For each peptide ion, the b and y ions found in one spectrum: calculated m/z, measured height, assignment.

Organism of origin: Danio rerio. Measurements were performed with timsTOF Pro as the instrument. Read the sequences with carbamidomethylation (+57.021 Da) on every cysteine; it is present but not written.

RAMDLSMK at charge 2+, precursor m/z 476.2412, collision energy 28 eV
228.146 / 124 b2, 278.153 / 196 y2, 359.186 / 56 b3, 365.185 / 22 y3, 474.213 / 999 b4, 478.269 / 116 y4, 587.297 / 218 b5, 593.296 / 68 y5
674.329 / 774 b6, 724.337 / 95 y6, 795.374 / 97 y7, 805.370 / 233 b7

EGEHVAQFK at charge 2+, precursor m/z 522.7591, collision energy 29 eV
294.181 / 354 y2, 316.114 / 460 b3, 422.240 / 482 y3, 453.173 / 439 b4, 493.277 / 858 y4, 552.241 / 999 b5, 592.345 / 659 y5, 623.278 / 397 b6
729.404 / 758 y6, 751.337 / 205 b7, 858.447 / 177 y7, 898.405 / 276 b8, 915.468 / 326 y8

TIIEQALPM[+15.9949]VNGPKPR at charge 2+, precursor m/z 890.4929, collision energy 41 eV
215.139 / 536 b2, 272.172 / 395 y2, 328.223 / 213 b3, 457.266 / 50 b4, 497.319 / 50 y4, 554.341 / 91 y5, 585.324 / 41 b5, 656.361 / 999 b6
668.384 / 104 y6, 767.452 / 41 y7, 769.445 / 527 b7, 866.498 / 45 b8, 914.488 / 100 y8, 1011.540 / 718 y9, 1013.534 / 272 b9, 1124.625 / 118 y10
1195.662 / 41 y11, 1283.666 / 41 b12, 1323.720 / 204 y12

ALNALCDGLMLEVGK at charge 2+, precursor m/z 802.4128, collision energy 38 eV
204.134 / 712 y2, 299.171 / 999 b3, 303.203 / 838 y3, 370.208 / 815 b4, 432.245 / 103 y4, 483.293 / 941 b5, 545.329 / 597 y5, 643.323 / 551 b6
676.370 / 505 y6, 758.350 / 103 b7, 789.454 / 425 y7, 815.372 / 161 b8, 846.475 / 126 y8, 928.456 / 299 b9, 961.502 / 218 y9, 1059.496 / 287 b10
1121.533 / 172 y10, 1234.617 / 562 y11, 1305.654 / 517 y12, 1419.697 / 390 y13

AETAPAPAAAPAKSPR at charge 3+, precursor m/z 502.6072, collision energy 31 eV
201.087 / 57 b2, 272.172 / 138 y2, 302.135 / 193 b3, 328.198 / 981 y6++, 359.204 / 27 y3, 363.716 / 180 y7++, 399.235 / 187 y8++, 434.754 / 178 y9++
483.280 / 981 y10++, 487.299 / 271 y4, 518.799 / 171 y11++, 541.262 / 69 b6, 558.336 / 364 y5, 567.325 / 232 y12++, 602.844 / 81 y13++, 653.367 / 81 y14++
655.389 / 999 y6, 726.426 / 343 y7, 797.463 / 156 y8, 868.500 / 132 y9, 965.553 / 361 y10, 1036.590 / 36 y11, 1133.643 / 160 y12

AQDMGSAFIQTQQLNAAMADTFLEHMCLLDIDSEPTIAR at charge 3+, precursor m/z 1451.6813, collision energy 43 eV
246.156 / 546 y2, 315.130 / 999 b3, 557.341 / 500 y5, 590.224 / 562 b6, 661.261 / 515 b7, 773.415 / 593 y7, 808.329 / 156 b8, 888.442 / 187 y8
921.413 / 765 b9, 1001.526 / 140 y9, 1049.472 / 593 b10, 1502.752 / 172 y13, 1652.786 / 359 y29++

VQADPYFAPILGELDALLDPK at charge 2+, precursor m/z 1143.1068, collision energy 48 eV
228.134 / 329 b2, 244.166 / 400 y2, 299.171 / 290 b3, 359.193 / 509 y3, 414.198 / 999 b4, 472.277 / 412 y4, 511.251 / 406 b5, 585.361 / 264 y5
656.398 / 155 y6, 674.314 / 503 b6, 771.425 / 122 y7, 821.383 / 458 b7, 884.509 / 148 y8, 892.420 / 464 b8, 989.473 / 239 b9, 1013.551 / 322 y9
1070.573 / 155 y10, 1102.557 / 71 b10, 1183.657 / 135 y11, 1215.641 / 84 b11, 1393.794 / 142 y13, 1401.705 / 58 b13, 1464.831 / 129 y14

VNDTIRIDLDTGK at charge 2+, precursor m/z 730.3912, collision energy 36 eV
204.134 / 747 y2, 305.182 / 999 y3, 329.146 / 287 b3, 420.209 / 608 y4, 430.193 / 374 b4, 533.293 / 443 y5, 543.277 / 391 b5, 648.320 / 200 y6
699.378 / 261 b6, 761.404 / 295 y7, 812.462 / 426 b7, 917.505 / 217 y8, 927.489 / 469 b8, 1030.589 / 96 y9, 1040.573 / 521 b9, 1155.600 / 391 b10
1246.664 / 478 y11, 1256.648 / 191 b11, 1313.670 / 96 b12, 1360.707 / 217 y12